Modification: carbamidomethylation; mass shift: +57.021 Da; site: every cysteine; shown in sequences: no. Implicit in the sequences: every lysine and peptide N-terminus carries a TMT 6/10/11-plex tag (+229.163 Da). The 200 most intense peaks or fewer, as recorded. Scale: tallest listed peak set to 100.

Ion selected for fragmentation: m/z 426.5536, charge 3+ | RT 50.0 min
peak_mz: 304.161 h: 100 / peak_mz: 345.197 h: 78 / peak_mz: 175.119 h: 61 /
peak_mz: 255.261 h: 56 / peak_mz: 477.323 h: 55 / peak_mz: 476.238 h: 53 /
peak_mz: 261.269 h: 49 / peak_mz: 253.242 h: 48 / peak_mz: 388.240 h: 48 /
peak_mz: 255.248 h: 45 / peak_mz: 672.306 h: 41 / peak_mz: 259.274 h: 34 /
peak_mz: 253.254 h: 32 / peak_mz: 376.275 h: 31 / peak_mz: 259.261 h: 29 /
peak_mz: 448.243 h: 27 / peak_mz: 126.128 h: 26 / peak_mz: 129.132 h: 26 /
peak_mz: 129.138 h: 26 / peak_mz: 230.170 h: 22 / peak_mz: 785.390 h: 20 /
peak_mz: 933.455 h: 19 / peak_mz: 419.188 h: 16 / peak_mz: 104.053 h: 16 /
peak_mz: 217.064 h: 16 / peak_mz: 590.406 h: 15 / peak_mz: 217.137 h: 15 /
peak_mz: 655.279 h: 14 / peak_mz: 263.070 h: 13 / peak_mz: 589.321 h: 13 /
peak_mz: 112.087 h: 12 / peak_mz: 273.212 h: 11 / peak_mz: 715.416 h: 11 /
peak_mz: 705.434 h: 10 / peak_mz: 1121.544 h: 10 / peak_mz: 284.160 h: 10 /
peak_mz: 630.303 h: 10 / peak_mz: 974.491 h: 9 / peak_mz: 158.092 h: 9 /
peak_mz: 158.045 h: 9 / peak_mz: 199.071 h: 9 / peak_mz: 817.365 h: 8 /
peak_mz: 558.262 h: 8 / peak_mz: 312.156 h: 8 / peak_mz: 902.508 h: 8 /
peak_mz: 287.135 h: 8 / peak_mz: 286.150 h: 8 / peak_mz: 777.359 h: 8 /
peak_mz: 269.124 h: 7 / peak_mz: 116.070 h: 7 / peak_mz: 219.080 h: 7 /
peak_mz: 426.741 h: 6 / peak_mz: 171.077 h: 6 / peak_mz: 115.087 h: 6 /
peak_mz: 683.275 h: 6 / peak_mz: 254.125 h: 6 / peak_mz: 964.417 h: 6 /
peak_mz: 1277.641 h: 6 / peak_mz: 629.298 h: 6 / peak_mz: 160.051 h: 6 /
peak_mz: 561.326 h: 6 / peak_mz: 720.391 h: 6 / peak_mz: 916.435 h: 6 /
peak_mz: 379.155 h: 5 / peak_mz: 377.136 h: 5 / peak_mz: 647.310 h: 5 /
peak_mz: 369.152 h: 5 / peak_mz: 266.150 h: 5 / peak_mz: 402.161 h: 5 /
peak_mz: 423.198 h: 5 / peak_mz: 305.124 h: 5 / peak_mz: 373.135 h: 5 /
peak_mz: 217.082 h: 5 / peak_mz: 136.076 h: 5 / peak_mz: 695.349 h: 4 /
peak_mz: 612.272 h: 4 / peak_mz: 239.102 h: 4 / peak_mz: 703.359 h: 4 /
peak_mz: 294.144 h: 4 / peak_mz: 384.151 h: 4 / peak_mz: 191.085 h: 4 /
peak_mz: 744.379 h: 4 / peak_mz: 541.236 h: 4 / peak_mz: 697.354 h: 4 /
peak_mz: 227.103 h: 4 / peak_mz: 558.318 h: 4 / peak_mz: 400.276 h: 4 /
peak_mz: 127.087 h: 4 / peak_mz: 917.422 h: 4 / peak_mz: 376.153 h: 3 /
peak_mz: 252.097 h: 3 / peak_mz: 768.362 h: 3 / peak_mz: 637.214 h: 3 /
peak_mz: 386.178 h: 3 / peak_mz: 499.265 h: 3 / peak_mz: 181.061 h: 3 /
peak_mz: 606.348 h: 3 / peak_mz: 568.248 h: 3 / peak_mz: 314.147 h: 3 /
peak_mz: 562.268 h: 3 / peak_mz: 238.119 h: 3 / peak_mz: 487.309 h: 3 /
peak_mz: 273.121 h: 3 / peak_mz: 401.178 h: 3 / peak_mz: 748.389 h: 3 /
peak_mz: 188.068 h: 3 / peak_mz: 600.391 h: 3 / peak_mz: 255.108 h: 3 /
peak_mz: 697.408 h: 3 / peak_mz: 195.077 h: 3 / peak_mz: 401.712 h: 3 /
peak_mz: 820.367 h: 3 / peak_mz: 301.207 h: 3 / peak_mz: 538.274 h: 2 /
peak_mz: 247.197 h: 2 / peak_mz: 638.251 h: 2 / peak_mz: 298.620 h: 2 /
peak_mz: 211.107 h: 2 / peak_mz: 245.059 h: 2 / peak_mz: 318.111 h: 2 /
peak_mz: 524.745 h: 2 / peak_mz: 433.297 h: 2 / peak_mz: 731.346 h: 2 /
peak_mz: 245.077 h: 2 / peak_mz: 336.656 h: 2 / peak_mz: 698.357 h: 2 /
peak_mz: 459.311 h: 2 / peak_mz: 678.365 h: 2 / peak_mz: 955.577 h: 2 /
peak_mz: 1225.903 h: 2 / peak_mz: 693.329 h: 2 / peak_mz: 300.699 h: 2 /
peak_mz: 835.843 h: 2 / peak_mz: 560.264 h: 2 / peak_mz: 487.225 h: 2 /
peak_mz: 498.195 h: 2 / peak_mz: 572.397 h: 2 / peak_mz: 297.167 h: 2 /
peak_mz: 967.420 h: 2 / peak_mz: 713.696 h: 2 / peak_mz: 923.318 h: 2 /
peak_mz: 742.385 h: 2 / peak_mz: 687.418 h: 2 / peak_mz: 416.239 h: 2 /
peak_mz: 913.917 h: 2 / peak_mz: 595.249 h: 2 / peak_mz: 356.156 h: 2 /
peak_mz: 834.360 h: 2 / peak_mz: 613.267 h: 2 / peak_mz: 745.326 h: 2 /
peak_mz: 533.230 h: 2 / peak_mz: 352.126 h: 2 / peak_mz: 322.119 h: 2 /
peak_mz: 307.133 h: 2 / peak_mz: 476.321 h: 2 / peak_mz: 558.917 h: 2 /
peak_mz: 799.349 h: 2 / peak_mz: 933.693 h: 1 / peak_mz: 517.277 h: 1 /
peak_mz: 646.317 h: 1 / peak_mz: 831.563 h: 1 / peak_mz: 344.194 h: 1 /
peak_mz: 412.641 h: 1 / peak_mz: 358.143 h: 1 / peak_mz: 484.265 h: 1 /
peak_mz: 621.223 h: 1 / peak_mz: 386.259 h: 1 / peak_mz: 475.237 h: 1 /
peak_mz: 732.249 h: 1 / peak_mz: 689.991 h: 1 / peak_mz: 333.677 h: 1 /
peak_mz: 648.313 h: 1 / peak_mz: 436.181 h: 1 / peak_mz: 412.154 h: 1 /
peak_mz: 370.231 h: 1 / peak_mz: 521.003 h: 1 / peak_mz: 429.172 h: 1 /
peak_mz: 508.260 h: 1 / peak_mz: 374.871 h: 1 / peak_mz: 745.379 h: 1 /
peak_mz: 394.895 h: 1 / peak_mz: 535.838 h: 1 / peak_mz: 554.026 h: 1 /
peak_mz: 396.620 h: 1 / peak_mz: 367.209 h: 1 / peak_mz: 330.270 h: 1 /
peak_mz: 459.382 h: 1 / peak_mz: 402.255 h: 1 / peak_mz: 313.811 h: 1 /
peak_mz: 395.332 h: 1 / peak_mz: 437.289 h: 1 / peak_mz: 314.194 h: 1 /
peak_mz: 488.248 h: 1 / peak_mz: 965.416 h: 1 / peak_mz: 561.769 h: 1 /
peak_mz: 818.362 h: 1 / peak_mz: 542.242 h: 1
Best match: DMINRDER
Est. probability: 0.99
Modified residues: only the fixed ones | Chemical formula: C48[13C]4H89N16[15N]O18S | Calculated mass: 1276.6397 Da | Precursor mass error: -0.5 ppm | Cleavages seen: 7 of 7 | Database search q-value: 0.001 | From protein: Reticulocalbin-3 (MGAL_10B092212B, A0A8B6GTW9) | Organism: Mytilus galloprovincialis | Measured neutral mass: 1276.639 Da
Peak annotations:
y2+ 304.161
b1+ 345.197
y1+ 175.119
b2+ 476.238
y5-NH3+ 672.306
a2+ 448.243
tag reporter 126.128
tag reporter 129.132
tag reporter 129.138
cleaved tag 230.170
y6-NH3+ 785.390
y7+ 933.455
y3+ 419.188
imm M 104.053
b3+ 589.321
imm R-NH3 112.087
b6+ 974.491
y1-NH3+ 158.092
y4-NH3+ 558.262
y2-NH3+ 287.135
y2-H2O+ 286.150
p+ 1277.641
a3+ 561.326
y7-NH3+ 916.435
y3-NH3+ 402.161
b4+ 703.359
NRD internal 386.178
INRD internal 499.265
y3-H2O+ 401.178
y6++ 401.712
y5-NH3++ 336.656

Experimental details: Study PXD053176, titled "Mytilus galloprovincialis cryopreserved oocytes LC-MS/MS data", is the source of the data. Organism of origin: Mytilus galloprovincialis. The sample: material: oocytes; multiplexed conditions: seawater control, DMSO 1.5 M, ethylene glycol 1.5 M, each cryoprotectant with flash freezing or monitored slow freezing; fraction: 2. The enzyme used for digestion was trypsin. Data acquired on LTQ Orbitrap Elite.